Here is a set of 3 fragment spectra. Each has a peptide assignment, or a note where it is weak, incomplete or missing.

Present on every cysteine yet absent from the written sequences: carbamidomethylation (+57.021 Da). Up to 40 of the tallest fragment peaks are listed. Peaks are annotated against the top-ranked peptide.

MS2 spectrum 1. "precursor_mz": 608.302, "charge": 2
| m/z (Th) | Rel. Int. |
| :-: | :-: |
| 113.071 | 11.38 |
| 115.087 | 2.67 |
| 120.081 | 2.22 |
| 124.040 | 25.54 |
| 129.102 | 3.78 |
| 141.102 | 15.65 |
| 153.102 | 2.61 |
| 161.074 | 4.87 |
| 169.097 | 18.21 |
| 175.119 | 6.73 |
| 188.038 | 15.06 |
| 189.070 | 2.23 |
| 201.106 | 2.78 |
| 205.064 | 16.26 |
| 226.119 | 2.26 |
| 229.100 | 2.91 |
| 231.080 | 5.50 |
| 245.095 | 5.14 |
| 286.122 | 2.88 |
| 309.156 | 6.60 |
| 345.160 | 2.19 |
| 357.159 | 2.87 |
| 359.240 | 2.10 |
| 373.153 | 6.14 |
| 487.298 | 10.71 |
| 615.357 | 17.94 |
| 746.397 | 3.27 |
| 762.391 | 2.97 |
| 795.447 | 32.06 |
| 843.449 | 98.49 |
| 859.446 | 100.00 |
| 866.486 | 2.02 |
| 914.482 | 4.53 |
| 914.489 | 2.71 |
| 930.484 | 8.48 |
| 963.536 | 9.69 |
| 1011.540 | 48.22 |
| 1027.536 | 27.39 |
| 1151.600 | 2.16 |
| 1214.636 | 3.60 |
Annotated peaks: y1 +R (175.119) | y3 +AL (359.240) | y5 +GA (487.298) | y6 +Q (615.357) | y7 +M (746.397) | y8 +P (843.449) | y9 +A (914.489) | y10 +P (1011.540) | b2 +GM[Oxidation] (205.064) | b4 +PA (373.153) | b4-CH4SO (309.156) | a4 (345.160) | int(PMQ) (357.159)
What it could be:
1) GM[Oxidation]PAPMQGAALR [leaning]
2) GMPAPM[Oxidation]QGAALR [doubtful]
These differ only in where the modification sits.

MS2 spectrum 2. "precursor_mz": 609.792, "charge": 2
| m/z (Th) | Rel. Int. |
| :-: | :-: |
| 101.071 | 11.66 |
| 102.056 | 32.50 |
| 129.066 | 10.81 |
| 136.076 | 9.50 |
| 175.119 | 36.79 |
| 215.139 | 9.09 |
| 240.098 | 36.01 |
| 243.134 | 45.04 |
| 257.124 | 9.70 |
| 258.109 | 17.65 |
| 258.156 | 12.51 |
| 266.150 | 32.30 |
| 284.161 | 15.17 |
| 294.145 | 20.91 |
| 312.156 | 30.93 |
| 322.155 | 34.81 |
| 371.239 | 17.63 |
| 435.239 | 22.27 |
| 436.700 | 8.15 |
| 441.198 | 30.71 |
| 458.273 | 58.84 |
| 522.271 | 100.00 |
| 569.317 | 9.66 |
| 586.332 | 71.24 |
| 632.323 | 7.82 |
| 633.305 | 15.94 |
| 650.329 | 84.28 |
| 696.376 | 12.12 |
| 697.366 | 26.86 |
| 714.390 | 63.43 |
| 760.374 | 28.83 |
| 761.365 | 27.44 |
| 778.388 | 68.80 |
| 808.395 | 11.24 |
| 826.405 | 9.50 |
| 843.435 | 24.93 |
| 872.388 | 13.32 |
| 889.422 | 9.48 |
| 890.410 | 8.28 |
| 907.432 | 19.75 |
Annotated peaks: y1 +R (175.119) | y2 +M[Oxidation] (322.155) | y3 +L (435.239) | y4 +S (522.271) | y5 +Q (650.329) | y6 +Q (778.388) | y7 +E (907.432) | b3 +[Gln->pyro-Glu]-QSL (312.156) | b4 +E (441.198) | y2-CH4SO (258.156) | y3-CH4SO (371.239) | y4-CH4SO (458.273) | y5-CH4SO (586.332) | y5-H2O (632.323) | y5-NH3 (633.305) | y6-CH4SO (714.390) | y6-H2O (760.374) | y6-NH3 (761.365) | y7-CH4SO (843.435) | y7-H2O (889.422) | y7-NH3 (890.410) | b3-H2O (294.145) | a3 (284.161) | int(LE-CO) (215.139) | int(EQ-H2O) (240.098) | int(LE) (243.134) | int(QQ) (257.124) | int(EQ) (258.109) | Q immonium (101.071) | E immonium (102.056)
What it could be:
1) [Gln->pyro-Glu]-QSLEQQSLM[Oxidation]R [confident]

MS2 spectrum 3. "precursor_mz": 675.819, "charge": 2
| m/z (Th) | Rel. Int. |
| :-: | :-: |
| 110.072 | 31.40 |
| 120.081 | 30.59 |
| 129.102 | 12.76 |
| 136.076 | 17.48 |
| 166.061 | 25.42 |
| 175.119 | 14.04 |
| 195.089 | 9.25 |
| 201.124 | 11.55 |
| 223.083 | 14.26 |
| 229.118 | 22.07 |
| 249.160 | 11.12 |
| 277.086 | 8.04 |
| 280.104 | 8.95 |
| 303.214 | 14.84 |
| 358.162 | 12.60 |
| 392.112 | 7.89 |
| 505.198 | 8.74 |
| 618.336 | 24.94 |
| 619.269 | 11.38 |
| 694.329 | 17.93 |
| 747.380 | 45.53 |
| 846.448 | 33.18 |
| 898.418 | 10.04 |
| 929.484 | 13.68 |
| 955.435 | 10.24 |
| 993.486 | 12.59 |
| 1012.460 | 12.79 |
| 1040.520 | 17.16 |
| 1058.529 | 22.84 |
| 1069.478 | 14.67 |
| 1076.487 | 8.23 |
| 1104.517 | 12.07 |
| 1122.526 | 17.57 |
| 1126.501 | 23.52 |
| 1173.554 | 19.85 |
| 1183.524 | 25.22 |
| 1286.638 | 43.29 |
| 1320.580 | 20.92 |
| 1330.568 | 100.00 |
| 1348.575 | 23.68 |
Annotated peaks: y2 +RK (303.214) | y4 +WE (618.336) | y5 +E (747.380) | y6 +V (846.448) | y7 +M[Oxidation] (993.486) | y8 +E (1122.526) | b2 +LD (229.118) | b3 +E (358.162) | b4 +M[Oxidation] (505.198) | y1-H2O (129.102) | y7-CH4SO (929.484) | y8-CH4SO (1058.529) | y8-H2O (1104.517) | y9-CH4SO (1173.554) | a2 (201.124) | int(DEM[Oxidation]) (392.112)
What it could be:
1) LDEM[Oxidation]VEWERK [confident]

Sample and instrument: organism=Trypanosoma brucei. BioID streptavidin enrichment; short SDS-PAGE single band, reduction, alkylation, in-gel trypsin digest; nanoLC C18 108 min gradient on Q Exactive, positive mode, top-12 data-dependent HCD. Cleavage enzyme: trypsin. Instrument | Q Exactive. Peaks come from MaxQuant's processed lists, in which most multiply charged fragments are given as 1+.